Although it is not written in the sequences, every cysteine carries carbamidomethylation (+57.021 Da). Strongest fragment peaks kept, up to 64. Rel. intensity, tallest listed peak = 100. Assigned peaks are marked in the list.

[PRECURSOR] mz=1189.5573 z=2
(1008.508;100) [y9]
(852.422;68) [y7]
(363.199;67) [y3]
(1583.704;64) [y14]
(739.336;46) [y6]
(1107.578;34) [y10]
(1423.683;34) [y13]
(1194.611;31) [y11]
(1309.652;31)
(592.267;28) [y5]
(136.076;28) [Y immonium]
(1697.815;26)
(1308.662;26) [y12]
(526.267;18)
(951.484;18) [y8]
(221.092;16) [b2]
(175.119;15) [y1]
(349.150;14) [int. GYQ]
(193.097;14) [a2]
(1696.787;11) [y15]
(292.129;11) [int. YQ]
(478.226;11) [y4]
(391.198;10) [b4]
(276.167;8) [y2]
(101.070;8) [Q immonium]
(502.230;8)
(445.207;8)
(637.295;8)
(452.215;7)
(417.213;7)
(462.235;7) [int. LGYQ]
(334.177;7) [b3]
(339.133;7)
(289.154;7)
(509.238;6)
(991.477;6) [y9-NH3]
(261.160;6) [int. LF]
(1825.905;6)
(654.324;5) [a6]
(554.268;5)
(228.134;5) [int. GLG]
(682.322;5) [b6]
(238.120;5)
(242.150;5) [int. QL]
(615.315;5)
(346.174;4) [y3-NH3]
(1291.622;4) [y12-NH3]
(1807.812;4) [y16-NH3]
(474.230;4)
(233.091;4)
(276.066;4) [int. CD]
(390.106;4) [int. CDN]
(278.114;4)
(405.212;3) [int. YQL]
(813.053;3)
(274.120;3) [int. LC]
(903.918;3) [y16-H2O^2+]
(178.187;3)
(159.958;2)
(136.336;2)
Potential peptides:
- YGLGYQLCDNSVGVLFNDSTR (99%)
PTMs: only the fixed ones
Theoretical neutral mass: 2377.1009 Da
Mass error: -0.3 ppm
Matched intensity: 81%
Bond coverage: 18 of 20
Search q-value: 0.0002
Precursor neutral mass: 2377.100 Da

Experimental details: enzyme=trypsin. Instrument = Orbitrap Fusion Lumos.